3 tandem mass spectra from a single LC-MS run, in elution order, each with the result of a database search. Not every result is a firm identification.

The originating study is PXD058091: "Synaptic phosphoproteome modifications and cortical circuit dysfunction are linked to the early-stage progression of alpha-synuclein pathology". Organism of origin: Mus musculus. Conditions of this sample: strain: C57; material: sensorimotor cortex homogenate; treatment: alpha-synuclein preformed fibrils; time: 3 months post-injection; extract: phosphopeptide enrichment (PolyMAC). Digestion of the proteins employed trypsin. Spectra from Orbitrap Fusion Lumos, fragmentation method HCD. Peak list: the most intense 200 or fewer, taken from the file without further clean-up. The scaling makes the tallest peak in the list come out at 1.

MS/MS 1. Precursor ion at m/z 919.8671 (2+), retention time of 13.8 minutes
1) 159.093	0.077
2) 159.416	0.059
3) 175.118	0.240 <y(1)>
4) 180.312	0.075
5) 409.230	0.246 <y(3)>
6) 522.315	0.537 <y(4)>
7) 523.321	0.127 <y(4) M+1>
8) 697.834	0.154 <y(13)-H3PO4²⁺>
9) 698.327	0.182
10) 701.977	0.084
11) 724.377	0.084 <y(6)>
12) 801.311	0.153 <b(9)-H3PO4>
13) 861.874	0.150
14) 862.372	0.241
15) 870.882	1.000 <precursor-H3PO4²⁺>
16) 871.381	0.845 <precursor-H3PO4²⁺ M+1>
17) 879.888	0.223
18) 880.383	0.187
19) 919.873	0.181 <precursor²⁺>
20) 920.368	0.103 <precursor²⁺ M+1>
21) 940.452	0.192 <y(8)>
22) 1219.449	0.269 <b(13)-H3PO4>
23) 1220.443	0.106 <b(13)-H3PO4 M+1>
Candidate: GSSDGRGS(ph)DSESDLPHR (leaning, 65%); GSS(ph)DGRGSDSESDLPHR (doubtful, 15%); GS(ph)SDGRGSDSESDLPHR (doubtful, 10%)
The site of the modification is ambiguous.
Source protein: LIM and calponin homology domains-containing protein 1 (Limch1, Q3UH68); Residues: 224-240

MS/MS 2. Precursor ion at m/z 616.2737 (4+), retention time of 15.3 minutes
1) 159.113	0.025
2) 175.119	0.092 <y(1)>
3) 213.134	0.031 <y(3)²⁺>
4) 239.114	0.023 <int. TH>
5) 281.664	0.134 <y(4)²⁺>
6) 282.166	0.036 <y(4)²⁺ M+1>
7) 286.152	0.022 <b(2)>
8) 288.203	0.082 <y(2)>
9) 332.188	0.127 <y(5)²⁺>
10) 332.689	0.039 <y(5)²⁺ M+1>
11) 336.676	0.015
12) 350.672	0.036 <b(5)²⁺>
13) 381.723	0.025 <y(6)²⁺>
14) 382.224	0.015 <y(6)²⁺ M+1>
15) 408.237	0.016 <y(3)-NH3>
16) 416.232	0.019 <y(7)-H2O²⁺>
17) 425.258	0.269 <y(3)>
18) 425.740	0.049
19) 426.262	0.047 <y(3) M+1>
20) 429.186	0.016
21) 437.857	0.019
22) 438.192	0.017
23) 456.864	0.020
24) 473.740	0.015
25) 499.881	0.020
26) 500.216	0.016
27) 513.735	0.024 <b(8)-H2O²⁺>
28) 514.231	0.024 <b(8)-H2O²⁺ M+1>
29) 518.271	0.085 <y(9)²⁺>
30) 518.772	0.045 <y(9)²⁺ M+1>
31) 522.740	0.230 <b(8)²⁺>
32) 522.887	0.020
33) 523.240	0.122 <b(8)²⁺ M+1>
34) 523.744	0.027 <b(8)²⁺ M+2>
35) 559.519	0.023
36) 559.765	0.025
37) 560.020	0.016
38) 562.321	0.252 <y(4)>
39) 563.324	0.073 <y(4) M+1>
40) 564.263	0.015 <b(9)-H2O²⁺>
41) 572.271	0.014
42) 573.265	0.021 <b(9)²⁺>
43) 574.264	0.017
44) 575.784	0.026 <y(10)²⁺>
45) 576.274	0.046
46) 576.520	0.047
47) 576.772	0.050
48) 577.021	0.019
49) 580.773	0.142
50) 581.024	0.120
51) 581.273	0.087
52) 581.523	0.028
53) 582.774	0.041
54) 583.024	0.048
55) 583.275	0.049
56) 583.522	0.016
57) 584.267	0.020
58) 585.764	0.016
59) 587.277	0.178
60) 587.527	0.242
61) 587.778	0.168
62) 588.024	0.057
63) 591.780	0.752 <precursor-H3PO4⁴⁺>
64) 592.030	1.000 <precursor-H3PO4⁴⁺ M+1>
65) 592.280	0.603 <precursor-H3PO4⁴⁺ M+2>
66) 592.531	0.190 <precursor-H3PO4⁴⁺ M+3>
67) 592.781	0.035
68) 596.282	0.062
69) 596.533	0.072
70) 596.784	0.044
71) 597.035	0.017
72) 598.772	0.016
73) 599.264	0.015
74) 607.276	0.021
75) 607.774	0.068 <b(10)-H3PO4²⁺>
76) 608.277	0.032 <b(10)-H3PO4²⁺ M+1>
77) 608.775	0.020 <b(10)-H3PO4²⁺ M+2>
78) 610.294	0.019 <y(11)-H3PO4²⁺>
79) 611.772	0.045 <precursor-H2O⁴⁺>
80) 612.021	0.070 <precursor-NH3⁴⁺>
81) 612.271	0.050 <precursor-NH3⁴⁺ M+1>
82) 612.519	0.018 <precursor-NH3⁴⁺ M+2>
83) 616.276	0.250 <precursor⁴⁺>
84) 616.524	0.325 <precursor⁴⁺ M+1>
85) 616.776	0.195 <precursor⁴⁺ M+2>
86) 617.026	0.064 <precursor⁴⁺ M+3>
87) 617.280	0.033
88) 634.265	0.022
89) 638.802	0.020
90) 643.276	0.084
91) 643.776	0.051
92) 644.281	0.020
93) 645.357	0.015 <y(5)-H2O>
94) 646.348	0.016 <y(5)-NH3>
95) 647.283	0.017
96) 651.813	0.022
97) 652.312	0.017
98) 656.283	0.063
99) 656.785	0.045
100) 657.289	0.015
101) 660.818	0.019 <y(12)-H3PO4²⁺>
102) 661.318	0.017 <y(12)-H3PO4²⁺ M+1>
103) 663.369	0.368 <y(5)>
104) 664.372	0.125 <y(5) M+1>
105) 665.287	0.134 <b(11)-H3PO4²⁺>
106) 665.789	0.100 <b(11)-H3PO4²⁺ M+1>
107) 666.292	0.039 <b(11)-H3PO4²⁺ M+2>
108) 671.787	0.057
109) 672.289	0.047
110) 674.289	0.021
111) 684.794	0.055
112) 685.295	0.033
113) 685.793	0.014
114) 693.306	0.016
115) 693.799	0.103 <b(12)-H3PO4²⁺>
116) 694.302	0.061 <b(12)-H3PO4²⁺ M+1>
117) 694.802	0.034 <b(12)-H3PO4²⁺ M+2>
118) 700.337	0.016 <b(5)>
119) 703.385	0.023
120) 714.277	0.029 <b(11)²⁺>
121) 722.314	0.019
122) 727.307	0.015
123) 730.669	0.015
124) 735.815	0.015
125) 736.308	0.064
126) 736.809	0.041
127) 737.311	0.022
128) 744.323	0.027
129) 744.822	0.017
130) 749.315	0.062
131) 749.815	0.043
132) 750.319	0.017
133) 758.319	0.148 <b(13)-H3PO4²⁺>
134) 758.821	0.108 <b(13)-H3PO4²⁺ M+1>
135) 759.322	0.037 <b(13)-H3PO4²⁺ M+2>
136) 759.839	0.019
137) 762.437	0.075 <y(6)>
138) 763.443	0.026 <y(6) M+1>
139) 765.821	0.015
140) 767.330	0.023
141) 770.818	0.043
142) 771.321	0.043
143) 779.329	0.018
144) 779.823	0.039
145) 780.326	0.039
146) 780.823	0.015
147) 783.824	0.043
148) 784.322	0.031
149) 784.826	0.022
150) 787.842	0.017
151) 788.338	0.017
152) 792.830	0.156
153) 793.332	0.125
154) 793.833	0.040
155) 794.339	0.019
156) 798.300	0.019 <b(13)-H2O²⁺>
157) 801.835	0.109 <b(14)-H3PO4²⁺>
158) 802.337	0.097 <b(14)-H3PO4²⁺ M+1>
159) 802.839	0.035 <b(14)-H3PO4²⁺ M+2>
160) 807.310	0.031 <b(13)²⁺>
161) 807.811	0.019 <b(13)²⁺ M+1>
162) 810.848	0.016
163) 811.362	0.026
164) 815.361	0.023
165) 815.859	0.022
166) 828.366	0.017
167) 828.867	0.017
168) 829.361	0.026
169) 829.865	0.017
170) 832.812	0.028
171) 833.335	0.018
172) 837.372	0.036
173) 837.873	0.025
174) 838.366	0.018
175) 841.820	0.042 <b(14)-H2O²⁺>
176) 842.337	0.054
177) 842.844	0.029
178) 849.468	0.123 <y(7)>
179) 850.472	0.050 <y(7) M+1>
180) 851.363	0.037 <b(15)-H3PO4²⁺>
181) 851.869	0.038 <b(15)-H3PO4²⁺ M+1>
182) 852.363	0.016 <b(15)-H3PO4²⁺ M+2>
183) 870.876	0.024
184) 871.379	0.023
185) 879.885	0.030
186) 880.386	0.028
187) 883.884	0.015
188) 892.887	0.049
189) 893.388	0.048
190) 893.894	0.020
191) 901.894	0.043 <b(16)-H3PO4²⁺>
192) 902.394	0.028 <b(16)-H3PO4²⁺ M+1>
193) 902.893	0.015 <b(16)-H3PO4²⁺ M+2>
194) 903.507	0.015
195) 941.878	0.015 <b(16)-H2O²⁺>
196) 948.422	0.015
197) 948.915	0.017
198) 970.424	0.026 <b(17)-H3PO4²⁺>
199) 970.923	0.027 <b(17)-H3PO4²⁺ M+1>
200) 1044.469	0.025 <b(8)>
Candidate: ERREEQTDTS(ph)DGESVTHHIR (fairly confident, 95%)
Mods: phosphorylation on S10; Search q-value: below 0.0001; Source protein: Guanine nucleotide-binding protein-like 1 (Gnl1, P36916); Residues: 42-61

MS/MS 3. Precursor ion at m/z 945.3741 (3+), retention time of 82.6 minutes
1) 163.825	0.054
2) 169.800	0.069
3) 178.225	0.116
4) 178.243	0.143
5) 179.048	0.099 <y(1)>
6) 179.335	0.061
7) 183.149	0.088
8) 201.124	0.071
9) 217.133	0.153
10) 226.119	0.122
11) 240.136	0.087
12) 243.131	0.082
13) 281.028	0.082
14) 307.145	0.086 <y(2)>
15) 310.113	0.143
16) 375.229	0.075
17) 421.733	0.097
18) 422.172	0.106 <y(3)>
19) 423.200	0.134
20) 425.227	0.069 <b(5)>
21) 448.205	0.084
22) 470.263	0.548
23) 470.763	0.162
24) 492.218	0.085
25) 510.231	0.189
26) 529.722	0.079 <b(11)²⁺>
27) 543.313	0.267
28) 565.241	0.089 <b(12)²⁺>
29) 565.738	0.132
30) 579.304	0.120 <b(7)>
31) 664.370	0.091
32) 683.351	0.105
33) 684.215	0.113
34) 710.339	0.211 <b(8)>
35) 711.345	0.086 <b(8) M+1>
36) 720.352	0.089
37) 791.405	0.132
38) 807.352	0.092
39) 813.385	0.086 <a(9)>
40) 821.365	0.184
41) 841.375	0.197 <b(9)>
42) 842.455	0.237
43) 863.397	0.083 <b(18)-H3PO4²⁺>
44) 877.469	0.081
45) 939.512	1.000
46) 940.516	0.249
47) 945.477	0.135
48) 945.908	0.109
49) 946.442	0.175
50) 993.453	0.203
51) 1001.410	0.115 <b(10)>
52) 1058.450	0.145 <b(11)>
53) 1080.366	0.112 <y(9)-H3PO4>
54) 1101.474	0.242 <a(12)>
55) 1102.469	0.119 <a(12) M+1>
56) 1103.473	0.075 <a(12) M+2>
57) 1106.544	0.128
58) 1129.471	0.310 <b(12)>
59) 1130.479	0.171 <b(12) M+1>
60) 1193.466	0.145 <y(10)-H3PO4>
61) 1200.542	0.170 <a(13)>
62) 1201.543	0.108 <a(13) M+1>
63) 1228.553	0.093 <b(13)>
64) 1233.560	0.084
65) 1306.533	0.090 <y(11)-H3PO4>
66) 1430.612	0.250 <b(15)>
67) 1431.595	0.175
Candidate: RGGPGPGMMC(cam)GAVSDLLS(ph)DTEEDDKC(cam) (leaning, 65%); RGGPGPGMMC(cam)GAVSDLLSDT(ph)EEDDKC(cam) (doubtful, 35%)
The site of the modification is ambiguous.
Source protein: Voltage-dependent R-type calcium channel subunit alpha (Cacna1e, A0A087WS83); Residues: 2248-2273